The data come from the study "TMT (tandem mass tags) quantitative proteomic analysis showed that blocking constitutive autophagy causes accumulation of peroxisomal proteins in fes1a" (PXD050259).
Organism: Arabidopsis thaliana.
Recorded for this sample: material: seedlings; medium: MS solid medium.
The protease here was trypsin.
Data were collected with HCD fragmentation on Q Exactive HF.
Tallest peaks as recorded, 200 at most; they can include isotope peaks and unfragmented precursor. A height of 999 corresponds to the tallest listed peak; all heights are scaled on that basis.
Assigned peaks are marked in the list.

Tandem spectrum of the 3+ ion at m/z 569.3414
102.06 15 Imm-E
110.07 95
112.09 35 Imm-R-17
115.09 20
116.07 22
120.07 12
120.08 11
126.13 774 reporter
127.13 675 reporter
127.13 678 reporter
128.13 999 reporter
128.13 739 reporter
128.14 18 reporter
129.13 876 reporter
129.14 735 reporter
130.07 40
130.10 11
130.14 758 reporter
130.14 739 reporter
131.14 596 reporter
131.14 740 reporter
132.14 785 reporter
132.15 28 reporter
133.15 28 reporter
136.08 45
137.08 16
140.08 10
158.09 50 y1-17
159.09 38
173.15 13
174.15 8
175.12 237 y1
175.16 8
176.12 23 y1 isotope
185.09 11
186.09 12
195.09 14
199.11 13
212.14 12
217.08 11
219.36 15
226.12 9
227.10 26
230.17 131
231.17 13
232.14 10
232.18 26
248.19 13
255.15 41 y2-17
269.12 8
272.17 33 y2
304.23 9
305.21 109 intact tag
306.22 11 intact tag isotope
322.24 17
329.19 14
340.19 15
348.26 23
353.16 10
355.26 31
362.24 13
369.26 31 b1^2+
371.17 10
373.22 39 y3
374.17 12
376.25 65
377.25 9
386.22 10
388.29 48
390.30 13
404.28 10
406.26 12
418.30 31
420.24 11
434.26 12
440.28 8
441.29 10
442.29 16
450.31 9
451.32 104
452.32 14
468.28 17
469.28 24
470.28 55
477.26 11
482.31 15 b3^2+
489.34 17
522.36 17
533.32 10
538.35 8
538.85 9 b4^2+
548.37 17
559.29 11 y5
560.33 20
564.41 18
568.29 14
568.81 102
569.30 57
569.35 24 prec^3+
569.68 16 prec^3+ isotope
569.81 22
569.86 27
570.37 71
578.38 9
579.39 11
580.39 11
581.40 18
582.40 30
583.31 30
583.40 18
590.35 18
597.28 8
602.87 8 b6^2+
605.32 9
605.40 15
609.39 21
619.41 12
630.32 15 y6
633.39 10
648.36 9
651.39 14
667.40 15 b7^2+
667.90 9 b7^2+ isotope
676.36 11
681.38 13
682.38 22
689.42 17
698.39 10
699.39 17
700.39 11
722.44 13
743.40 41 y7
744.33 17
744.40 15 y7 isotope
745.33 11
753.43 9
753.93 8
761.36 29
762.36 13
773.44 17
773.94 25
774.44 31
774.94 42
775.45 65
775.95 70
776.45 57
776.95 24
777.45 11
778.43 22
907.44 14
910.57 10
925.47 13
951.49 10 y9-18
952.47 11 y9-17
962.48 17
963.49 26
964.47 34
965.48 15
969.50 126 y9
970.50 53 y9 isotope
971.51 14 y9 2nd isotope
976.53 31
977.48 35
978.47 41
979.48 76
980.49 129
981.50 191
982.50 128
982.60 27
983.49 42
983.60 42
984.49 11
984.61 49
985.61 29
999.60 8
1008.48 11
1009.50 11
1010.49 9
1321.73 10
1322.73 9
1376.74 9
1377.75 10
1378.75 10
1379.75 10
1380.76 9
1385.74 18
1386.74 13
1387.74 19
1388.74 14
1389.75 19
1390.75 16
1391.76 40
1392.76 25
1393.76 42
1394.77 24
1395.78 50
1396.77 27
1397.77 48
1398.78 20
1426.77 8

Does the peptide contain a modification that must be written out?
Yes, modified as follows: a TMTpro tag on the N-terminus and a TMTpro tag on K1.

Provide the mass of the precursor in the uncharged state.
In daltons, 1705.002, from (m/z − 1.00728) × 3.

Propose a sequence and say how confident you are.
{"(tmtpro)-K(tmtpro)PELAGETPR": 0.99}

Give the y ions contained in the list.
y1, y2, y3, y5, y6, y7 and y9.

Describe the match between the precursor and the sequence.
m/z calculated: 569.3413. Resulting error: +0.2 ppm.

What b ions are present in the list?
b1, b3, b4, b6 and b7.

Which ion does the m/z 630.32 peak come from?
m/z 630.32 is due to y6, that is, the last 6 residues (AGETPR), charge 1+.